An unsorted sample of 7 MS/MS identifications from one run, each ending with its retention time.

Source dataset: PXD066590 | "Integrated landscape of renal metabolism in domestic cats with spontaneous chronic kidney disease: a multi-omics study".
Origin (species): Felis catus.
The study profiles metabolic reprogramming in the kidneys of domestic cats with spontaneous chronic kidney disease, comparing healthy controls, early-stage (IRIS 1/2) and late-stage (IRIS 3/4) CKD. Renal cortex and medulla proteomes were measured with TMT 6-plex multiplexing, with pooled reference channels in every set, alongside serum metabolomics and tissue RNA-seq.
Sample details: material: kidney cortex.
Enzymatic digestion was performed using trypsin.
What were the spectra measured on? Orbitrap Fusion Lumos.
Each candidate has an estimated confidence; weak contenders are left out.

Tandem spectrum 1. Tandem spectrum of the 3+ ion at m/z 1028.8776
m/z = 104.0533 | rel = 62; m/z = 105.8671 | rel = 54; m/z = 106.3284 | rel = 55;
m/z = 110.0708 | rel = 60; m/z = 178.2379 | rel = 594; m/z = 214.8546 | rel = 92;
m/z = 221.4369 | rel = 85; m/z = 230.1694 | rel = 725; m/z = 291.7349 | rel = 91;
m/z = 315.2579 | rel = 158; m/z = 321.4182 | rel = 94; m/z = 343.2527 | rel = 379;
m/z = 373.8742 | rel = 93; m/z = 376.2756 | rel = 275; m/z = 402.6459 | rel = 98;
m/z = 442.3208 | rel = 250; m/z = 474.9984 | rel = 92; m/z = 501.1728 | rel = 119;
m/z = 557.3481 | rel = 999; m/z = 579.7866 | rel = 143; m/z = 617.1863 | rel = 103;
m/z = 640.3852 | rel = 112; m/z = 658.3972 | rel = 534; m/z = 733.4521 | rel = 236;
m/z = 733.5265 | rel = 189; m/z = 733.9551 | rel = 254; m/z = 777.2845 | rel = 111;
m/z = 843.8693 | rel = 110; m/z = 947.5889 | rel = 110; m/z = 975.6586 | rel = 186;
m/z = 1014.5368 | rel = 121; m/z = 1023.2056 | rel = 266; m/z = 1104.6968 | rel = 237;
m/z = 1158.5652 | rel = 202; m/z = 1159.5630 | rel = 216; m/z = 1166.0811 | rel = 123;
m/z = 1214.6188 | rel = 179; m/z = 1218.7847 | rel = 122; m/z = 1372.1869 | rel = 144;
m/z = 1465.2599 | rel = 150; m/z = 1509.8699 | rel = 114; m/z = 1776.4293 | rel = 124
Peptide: [+229.1629]-IVDTPC[+57.0215]NEMNTDTFLEEIK[+229.1629]K[+229.1629] - 0.99
Ion assignments:
* 104.0533 = imm. M
* 230.1694 = whole tag
* 315.2579 = a1
* 343.2527 = b1
* 376.2756 = y1
* 442.3208 = b2
* 501.1728 = int PC[+57.0215]NE
* 557.3481 = b3
* 640.3852 = b4-H2O
* 658.3972 = b4
* 733.4521 = y8^2+
* 733.5265 = y2
* 733.9551 = y8^2+ iso1
* 975.6586 = y4
* 1023.2056 = p-NH3^3+
* 1104.6968 = y5
* 1158.5652 = b8
* 1159.5630 = b8 iso1
Elution time: 140.9 minutes

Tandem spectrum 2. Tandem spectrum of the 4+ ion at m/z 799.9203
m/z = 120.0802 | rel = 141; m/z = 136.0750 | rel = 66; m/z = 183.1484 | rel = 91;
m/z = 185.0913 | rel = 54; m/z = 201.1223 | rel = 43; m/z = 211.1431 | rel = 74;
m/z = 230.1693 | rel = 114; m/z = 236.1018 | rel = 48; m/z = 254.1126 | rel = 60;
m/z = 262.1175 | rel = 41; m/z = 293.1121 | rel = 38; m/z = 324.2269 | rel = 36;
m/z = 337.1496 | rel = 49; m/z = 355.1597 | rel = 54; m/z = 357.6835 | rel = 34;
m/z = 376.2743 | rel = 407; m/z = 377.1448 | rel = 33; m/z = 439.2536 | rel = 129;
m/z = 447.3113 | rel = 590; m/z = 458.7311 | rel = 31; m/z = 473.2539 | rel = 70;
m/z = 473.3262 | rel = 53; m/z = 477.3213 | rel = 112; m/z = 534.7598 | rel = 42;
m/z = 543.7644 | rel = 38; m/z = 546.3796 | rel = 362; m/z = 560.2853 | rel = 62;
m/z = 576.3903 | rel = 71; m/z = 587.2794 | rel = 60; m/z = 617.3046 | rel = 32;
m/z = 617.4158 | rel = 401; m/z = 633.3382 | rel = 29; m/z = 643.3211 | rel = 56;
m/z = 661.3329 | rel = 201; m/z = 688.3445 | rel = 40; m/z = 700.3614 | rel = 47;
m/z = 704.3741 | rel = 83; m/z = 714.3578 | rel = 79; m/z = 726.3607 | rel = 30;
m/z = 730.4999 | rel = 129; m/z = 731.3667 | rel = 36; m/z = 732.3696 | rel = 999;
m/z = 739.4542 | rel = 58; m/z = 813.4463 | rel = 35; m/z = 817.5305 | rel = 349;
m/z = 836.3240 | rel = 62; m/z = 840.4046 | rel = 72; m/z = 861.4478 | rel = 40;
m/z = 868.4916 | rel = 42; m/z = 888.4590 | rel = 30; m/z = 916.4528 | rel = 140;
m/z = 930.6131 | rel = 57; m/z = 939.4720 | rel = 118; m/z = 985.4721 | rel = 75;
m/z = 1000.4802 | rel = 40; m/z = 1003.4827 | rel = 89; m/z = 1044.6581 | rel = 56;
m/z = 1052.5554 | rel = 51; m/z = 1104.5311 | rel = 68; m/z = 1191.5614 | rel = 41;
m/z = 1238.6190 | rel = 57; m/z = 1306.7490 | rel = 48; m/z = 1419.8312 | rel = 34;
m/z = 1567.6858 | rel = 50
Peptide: [+229.1629]-QDSTAPSSTSSSSDPILDFNISLAVAK[+229.1629] - 0.99
Ion assignments:
* 120.0802 = imm. F
* 183.1484 = int PI-CO
* 185.0913 = int PS
* 201.1223 = int IS
* 211.1431 = int PI
* 230.1693 = whole tag
* 262.1175 = int FN
* 324.2269 = int PIL
* 376.2743 = y1
* 377.1448 = int DFN
* 439.2536 = int DPIL
* 447.3113 = y2
* 473.2539 = b2
* 546.3796 = y3
* 560.2853 = b3
* 617.4158 = y4
* 633.3382 = a4
* 643.3211 = b4-H2O
* 661.3329 = b4
* 700.3614 = int PILDFN
* 704.3741 = a5
* 714.3578 = b5-H2O
* 730.4999 = y5
* 732.3696 = b5
* 817.5305 = y6
* 888.4590 = a7
* 916.4528 = b7
* 930.6131 = y7
* 985.4721 = b8-H2O
* 1003.4827 = b8
* 1044.6581 = y8
* 1104.5311 = b9
* 1191.5614 = b10
* 1306.7490 = y10
* 1419.8312 = y11
* 1567.6858 = b14
Elution time: 151.9 minutes

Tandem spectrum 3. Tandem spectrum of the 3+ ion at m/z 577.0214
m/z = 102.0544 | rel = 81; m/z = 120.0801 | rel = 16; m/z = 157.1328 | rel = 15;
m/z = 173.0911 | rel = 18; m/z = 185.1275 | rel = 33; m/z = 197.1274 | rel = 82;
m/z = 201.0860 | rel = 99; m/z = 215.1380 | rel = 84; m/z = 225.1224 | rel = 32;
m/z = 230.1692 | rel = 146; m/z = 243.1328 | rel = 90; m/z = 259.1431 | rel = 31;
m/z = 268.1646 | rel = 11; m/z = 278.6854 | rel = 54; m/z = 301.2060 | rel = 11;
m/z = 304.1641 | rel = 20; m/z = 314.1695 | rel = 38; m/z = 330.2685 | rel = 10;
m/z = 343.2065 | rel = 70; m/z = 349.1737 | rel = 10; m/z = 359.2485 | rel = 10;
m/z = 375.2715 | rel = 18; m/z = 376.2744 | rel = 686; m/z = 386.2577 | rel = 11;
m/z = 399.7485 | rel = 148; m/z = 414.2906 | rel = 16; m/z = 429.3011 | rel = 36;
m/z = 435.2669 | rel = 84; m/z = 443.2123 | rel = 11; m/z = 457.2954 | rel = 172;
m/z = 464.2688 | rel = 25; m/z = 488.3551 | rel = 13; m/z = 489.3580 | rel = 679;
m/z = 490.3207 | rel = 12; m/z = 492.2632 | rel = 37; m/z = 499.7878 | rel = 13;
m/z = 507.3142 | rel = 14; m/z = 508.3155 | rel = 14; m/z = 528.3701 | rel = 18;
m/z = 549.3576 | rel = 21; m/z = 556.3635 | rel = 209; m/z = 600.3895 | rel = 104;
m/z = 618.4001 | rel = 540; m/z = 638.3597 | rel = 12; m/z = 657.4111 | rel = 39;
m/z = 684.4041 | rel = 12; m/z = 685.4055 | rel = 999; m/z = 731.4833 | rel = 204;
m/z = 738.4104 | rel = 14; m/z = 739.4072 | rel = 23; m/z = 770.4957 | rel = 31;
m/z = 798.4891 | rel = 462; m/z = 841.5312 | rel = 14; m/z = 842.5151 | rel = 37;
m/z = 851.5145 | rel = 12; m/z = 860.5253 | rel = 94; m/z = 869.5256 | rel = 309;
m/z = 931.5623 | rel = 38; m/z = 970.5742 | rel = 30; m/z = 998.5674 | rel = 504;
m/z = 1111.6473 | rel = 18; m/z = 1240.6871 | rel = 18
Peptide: [+229.1629]-NLVELAELELK[+229.1629] - 0.99
Ion assignments:
* 102.0544 = imm. E
* 157.1328 = int LA-CO
* 173.0911 = int AE-CO
* 185.1275 = int LA
* 201.0860 = int AE
* 215.1380 = int EL-CO
* 225.1224 = int EL-H2O
* 230.1692 = whole tag
* 243.1328 = int EL
* 314.1695 = int ELA
* 359.2485 = y1-NH3
* 376.2744 = y1
* 429.3011 = a2
* 443.2123 = int ELAE
* 457.2954 = b2
* 489.3580 = y2
* 528.3701 = a3
* 556.3635 = b3
* 600.3895 = y3-H2O
* 618.4001 = y3
* 657.4111 = a4
* 685.4055 = b4
* 731.4833 = y4
* 770.4957 = a5
* 798.4891 = b5
* 841.5312 = a6
* 842.5151 = y5-H2O
* 851.5145 = b6-H2O
* 860.5253 = y5
* 869.5256 = b6
* 931.5623 = y6
* 970.5742 = a7
* 998.5674 = b7
* 1111.6473 = b8
* 1240.6871 = b9
Elution time: 151.0 minutes

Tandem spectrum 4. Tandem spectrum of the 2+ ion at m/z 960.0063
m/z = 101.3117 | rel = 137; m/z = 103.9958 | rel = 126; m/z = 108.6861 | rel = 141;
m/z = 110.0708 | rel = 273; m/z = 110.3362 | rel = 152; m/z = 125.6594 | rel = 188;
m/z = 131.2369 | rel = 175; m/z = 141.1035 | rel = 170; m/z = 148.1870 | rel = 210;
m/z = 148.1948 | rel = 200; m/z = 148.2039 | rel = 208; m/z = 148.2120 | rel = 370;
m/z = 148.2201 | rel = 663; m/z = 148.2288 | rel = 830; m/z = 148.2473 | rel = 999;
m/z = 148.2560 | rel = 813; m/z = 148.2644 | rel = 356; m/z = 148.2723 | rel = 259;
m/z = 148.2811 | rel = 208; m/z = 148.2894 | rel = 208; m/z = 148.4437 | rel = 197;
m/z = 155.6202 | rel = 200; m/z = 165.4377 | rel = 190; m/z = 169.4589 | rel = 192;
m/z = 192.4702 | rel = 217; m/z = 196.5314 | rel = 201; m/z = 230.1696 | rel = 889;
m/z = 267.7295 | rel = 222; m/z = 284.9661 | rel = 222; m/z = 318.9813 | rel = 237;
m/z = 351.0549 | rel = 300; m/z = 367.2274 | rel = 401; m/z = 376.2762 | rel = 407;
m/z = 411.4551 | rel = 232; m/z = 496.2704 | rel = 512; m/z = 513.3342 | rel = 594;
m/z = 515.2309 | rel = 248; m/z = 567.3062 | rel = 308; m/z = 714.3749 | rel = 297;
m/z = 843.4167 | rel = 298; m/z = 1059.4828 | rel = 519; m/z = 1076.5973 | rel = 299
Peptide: [+229.1629]-HEAFETDFTVHK[+229.1629] - 0.99
Ion assignments:
* 110.0708 = imm. H
* 230.1696 = whole tag
* 367.2274 = b1
* 376.2762 = y1
* 496.2704 = b2
* 513.3342 = y2
* 567.3062 = b3
* 714.3749 = b4
* 843.4167 = b5
* 1059.4828 = b7
* 1076.5973 = y7
Elution time: 52.1 minutes

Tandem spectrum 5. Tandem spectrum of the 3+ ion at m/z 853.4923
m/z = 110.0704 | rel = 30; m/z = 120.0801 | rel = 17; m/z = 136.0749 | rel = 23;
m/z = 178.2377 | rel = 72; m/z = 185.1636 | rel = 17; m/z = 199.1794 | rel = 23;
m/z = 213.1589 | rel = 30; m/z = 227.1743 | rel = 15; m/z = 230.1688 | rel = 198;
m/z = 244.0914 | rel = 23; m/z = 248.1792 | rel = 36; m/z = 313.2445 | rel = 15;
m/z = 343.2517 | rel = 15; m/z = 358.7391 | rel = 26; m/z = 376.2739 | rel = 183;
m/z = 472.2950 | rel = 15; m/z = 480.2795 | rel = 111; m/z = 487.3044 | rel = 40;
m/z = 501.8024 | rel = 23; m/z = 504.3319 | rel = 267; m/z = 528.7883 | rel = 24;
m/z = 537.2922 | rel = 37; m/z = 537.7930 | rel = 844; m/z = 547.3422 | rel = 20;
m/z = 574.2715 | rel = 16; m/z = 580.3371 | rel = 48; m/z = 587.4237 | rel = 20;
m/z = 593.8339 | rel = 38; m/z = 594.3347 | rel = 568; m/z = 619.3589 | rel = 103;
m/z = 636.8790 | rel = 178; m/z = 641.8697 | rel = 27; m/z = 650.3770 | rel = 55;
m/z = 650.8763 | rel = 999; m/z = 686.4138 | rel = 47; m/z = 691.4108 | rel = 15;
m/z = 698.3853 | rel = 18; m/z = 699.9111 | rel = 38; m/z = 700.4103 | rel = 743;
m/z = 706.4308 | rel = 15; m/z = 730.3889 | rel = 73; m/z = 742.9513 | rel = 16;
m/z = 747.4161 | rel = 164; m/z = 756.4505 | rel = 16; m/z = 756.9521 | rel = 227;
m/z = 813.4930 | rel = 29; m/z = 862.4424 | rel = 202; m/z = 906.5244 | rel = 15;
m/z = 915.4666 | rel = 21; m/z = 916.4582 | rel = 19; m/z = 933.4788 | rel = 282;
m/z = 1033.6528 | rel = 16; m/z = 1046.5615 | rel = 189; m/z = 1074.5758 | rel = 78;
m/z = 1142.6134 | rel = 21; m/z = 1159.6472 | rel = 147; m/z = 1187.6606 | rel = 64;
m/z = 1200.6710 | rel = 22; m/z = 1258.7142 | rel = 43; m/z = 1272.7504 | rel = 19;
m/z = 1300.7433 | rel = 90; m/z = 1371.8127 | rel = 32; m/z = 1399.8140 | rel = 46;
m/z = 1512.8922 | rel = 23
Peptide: [+229.1629]-K[+229.1629]EQDDLLVLLADQDQK[+229.1629] - 0.99
Ion assignments:
* 185.1636 = int LV-CO
* 199.1794 = int LL-CO
* 213.1589 = int LV
* 227.1743 = int LL
* 230.1688 = whole tag
* 244.0914 = int QD
* 358.7391 = b2^2+
* 376.2739 = y1
* 480.2795 = b4^2+
* 487.3044 = y2-NH3
* 504.3319 = y2
* 528.7883 = b5-H2O^2+
* 537.7930 = b5^2+
* 587.4237 = b1
* 594.3347 = b6^2+
* 619.3589 = y3
* 641.8697 = b7-H2O^2+
* 650.8763 = b7^2+
* 691.4108 = b8-H2O^2+
* 700.4103 = b8^2+
* 730.3889 = y4-NH3
* 742.9513 = y11^2+
* 747.4161 = y4
* 756.9521 = b9^2+
* 813.4930 = b10^2+
* 862.4424 = y5
* 906.5244 = b12^2+
* 915.4666 = y6-H2O
* 916.4582 = y6-NH3
* 933.4788 = y6
* 1046.5615 = y7
* 1074.5758 = b5
* 1142.6134 = y8-NH3
* 1159.6472 = y8
* 1187.6606 = b6
* 1258.7142 = y9
* 1272.7504 = a7
* 1300.7433 = b7
* 1371.8127 = a8
* 1399.8140 = b8
* 1512.8922 = b9
Elution time: 134.5 minutes

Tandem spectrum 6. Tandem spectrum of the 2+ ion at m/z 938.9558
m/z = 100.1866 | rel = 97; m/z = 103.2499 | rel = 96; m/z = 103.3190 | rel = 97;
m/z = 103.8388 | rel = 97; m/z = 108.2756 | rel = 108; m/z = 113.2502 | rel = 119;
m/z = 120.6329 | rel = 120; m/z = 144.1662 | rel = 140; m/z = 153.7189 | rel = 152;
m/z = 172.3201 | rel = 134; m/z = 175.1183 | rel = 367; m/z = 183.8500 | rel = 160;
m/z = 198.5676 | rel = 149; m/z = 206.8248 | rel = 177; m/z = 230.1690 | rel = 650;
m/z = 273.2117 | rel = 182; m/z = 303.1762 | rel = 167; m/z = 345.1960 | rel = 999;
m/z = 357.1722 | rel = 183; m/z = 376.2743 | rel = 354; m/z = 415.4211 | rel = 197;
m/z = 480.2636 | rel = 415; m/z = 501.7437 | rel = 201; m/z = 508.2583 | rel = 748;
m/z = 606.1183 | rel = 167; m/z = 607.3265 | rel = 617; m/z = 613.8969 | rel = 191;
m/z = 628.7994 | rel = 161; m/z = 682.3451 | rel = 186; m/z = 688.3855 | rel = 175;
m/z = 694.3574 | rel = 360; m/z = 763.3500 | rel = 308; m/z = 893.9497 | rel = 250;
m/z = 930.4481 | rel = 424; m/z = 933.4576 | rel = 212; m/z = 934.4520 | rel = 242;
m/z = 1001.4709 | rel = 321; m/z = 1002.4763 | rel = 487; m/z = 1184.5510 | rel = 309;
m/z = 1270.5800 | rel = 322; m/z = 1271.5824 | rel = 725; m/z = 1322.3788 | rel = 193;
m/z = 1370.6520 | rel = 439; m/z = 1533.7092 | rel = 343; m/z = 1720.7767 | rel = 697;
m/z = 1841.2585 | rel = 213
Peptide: [+229.1629]-DYVSSYGIC[+57.0215]SVNQR - 0.99
Ion assignments:
* 175.1183 = y1
* 230.1690 = whole tag
* 303.1762 = y2
* 345.1960 = b1
* 480.2636 = a2
* 508.2583 = b2
* 607.3265 = b3
* 694.3574 = b4
* 763.3500 = y6
* 930.4481 = p-NH3^2+
* 933.4576 = y8
* 1001.4709 = b7
* 1270.5800 = y11
Elution time: 74.9 minutes

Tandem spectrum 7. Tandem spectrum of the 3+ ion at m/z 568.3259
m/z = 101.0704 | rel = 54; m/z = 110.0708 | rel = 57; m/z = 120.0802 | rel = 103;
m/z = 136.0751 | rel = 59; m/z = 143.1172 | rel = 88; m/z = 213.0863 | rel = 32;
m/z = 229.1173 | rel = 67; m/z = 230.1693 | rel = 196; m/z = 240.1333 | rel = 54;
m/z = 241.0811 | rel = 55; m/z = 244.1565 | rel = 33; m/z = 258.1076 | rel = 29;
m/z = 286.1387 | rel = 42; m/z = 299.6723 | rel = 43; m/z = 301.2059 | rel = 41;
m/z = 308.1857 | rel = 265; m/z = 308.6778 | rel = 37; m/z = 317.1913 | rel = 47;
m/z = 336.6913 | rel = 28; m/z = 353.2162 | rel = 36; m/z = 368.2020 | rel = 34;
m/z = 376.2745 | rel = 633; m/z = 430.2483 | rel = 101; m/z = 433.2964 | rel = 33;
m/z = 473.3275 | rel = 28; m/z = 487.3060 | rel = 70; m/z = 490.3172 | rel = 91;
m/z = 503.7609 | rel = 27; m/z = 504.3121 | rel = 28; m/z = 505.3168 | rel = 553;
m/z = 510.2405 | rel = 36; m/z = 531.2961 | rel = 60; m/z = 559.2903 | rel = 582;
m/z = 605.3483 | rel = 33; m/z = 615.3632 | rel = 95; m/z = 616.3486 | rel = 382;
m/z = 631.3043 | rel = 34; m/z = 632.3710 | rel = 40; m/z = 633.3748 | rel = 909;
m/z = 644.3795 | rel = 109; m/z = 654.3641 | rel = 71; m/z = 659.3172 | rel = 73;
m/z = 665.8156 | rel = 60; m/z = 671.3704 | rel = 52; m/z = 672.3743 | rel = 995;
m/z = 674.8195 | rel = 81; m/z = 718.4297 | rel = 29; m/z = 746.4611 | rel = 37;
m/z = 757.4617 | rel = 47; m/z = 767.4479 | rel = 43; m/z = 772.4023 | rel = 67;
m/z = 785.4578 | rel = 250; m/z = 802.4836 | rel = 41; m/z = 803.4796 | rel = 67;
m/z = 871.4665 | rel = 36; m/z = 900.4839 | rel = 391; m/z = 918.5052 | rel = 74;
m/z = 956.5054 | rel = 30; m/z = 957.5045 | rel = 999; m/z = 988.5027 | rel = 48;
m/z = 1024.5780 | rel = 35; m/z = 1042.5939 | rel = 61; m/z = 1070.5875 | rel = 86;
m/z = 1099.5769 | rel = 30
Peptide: [+229.1629]-AEELLDGIQEK[+229.1629] - 0.99
Ion assignments:
* 101.0704 = imm. Q
* 229.1173 = int LD
* 230.1693 = whole tag
* 244.1565 = y2-H2O^2+
* 258.1076 = int QE
* 286.1387 = int LDG
* 301.2059 = b1
* 308.1857 = y3-H2O^2+
* 308.6778 = y3-NH3^2+
* 317.1913 = y3^2+
* 376.2745 = y1
* 430.2483 = b2
* 487.3060 = y2-H2O
* 505.3168 = y2
* 531.2961 = a3
* 559.2903 = b3
* 615.3632 = y3-H2O
* 616.3486 = y3-NH3
* 633.3748 = y3
* 644.3795 = a4
* 654.3641 = b4-H2O
* 672.3743 = b4
* 746.4611 = y4
* 757.4617 = a5
* 767.4479 = b5-H2O
* 785.4578 = b5
* 803.4796 = y5
* 900.4839 = b6
* 918.5052 = y6
* 957.5045 = b7
* 1042.5939 = a8
* 1070.5875 = b8
Elution time: 119.6 minutes